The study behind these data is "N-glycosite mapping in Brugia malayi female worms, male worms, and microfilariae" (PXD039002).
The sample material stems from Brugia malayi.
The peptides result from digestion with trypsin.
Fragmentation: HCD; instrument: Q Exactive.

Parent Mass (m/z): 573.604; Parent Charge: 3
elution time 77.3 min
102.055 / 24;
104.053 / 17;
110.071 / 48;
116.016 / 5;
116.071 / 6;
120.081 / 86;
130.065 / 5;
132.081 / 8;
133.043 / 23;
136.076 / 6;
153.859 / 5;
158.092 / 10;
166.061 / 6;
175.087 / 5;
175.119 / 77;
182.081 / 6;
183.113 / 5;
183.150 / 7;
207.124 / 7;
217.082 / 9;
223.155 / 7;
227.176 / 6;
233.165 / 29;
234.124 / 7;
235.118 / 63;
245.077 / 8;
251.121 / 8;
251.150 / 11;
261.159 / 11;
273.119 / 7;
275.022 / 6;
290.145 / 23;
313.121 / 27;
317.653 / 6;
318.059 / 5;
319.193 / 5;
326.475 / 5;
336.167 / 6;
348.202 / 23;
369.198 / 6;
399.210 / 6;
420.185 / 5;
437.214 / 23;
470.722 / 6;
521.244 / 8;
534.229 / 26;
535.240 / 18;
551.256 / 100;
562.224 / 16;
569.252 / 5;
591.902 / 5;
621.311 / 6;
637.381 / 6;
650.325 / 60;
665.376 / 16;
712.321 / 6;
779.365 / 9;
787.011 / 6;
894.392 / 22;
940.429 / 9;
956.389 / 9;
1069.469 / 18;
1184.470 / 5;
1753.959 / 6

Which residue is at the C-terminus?
R = arginine.

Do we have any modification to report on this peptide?
Yes. Mods: carbamidomethylation on C7.

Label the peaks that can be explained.
175.119 = y1 +R, 290.145 = y2 +D, 437.214 = y3 +F, 551.256 = y4 +N, 650.325 = y5 +V, 779.365 = y6 +E, 894.392 = y7 +D, 348.202 = b3 +IPH, 665.376 = b6 +LGF, 940.429 = b8 +C[Carbamidomethyl]D, 470.722 = b8²⁺, 1069.469 = b9 +E, 535.240 = b9²⁺, 158.092 = y1-NH3, 273.119 = y2-NH3, 420.185 = y3-NH3, 534.229 = y4-NH3, 1184.470 = y9-NH3, 183.150 = a2, 637.381 = a6, 207.124 = int PH-CO, 217.082 = int DE-CO, 223.155 = int HL-CO, 235.118 = int PH, 245.077 = int DE, 251.150 = int HL, 712.321 = int PHLGFC[Carbamidomethyl], 102.055 = immonium E, 110.071 = immonium H, 120.081 = immonium F, 133.043 = immonium C(cam)

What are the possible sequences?
IPHLGFC[Carbamidomethyl]DEVNFDR
ID confidence: very strong